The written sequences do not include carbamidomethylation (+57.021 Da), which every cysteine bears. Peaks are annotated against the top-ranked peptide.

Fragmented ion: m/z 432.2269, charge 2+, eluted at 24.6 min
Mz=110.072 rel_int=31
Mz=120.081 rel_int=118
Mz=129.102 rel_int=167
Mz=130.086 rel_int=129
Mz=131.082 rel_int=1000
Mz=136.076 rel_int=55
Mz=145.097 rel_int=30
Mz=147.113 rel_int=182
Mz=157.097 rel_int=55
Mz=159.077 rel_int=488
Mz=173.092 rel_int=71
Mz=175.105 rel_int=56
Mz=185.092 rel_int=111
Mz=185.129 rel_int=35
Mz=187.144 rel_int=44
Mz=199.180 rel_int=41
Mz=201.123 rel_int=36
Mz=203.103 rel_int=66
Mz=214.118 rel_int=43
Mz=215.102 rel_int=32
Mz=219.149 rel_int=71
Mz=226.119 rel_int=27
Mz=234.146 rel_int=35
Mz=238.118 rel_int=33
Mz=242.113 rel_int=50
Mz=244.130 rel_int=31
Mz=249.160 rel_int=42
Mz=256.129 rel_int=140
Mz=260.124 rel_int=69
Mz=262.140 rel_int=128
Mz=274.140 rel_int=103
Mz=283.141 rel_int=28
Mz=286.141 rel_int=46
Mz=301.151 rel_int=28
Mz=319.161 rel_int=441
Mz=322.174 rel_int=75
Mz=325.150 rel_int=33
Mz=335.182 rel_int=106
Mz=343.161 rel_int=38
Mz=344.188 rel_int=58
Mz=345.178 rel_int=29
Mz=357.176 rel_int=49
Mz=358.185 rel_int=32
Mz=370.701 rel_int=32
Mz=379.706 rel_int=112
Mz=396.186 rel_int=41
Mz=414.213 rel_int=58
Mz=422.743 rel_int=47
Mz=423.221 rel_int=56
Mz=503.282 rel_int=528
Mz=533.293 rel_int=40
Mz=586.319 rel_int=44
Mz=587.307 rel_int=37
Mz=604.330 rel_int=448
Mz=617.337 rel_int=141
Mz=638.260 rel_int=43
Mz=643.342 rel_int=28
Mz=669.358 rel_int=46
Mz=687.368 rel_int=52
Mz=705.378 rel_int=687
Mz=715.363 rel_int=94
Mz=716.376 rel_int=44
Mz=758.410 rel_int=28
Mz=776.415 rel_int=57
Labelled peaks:
131.082,a2
705.378,y7
503.282,y5
159.077,b2
604.330,y6
319.161,y3
147.113,y1
129.102,y1-H2O
256.129,internal-ATT-H2O
130.086,y1-NH3
262.140,y2
379.706,y8-H2O^2
185.092,internal-TT-H2O
274.140,internal-ATT
173.092,internal-AT
260.124,b3
203.103,internal-TT
344.188,y7-H2O^2
776.415,y8
423.221,p-H2O^2
687.368,y7-H2O
242.113,b3-H2O
357.176,internal-ALGD
286.141,internal-LGD
586.319,y6-H2O
343.161,b4-H2O
587.307,y6-NH3
185.129,internal-AL
244.130,y2-H2O
145.097,internal-AT-CO
345.178,internal-ATTA
301.151,y3-H2O
758.410,y8-H2O
Sequence: SATTALGDK
Certainty: 99%
Next best: n/a
Molecular formula: C35H62N10O15 | Calculated monoisotopic mass: 862.4396 Da | Share of listed intensity explained: 78% | Measured neutral mass: 862.439 Da

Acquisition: Sample details: run type: standard. The fragments were produced by HCD. The peptides are synthetic standards.